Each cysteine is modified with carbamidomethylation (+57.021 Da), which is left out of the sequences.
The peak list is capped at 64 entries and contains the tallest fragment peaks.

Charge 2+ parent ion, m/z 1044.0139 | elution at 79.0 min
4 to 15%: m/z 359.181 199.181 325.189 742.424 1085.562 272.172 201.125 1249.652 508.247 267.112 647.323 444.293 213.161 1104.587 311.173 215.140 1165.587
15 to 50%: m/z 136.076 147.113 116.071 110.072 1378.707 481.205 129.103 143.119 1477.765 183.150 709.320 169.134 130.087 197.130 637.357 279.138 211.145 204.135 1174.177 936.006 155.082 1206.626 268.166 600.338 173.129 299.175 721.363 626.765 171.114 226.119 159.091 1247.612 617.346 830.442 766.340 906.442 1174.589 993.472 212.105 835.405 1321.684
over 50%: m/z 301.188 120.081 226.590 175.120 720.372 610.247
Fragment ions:
immonium H	110.072
y1-H2O+	129.103
y1-NH3+	130.087
immonium Y	136.076
y1+	147.113
b4+	481.205
b5+	610.247
b11++	626.765
y5+	637.357
b6+	709.320
b7+	766.340
y10-H2O+	1206.626
y11+	1321.684
y12+	1378.707
y13+	1477.765
Rank 1: N[+0.9840]DIHEVGPMEEVVYDLVK, moderate, 70%; else anything else, very low, 30%

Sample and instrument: The sample is from Arabidopsis thaliana. Thylakoid proteins reduced (TCEP), alkylated (iodoacetamide), trypsin in-solution digest, C18 desalting; nano-LC (Ultimate 3000, PepMap C18) on Orbitrap Exploris 240 with a long acetonitrile gradient; 15N metabolic labelling for turnover. Conditions of this sample: strain: Col-0; genotype: wild type; treatment: 15N metabolic labelling. Digestion protease: trypsin. Instrument and fragmentation method: Orbitrap Exploris 240, HCD.